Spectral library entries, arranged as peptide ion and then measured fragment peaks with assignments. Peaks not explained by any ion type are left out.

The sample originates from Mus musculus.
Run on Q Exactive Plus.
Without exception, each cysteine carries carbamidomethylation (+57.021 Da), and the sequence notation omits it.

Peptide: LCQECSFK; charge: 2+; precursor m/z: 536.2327
84.045 6 imm. E-H2O
84.081 27 imm. K-NH3
86.097 100 imm. L/I
101.071 9 imm. Q
102.055 8 imm. E
120.081 8 imm. F
129.102 47 y1-H2O
130.086 13 y1-NH3
133.043 11 imm. C(cam)
147.113 26 y1
246.127 14 a2
274.122 19 b2
294.181 7 y2
381.213 8 y3
471.180 8 y7-NH3 2+
479.690 19 y7 2+
541.242 13 y4
670.283 18 y5
780.334 9 y6-H2O
781.318 28 y6-NH3
798.342 38 y6
958.375 31 y7
Probability: 0.99

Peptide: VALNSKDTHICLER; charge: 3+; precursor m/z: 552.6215
143.117 80 a2
171.112 82 b2
175.118 57 y1
228.134 22 LN internal
417.244 17 y3
464.735 57 y7 2+
495.918 43 y12 3+
519.598 47 y13 3+
522.248 18 y8 2+
577.274 91 y4
586.296 30 y9 2+
629.811 69 y10 2+
678.320 40 y11-NH3 2+
686.832 100 y11 2+
690.357 80 y5
743.375 69 y12 2+
778.894 51 y13 2+
827.413 27 y6
928.461 38 y7
1043.490 57 y8
Probability: 0.99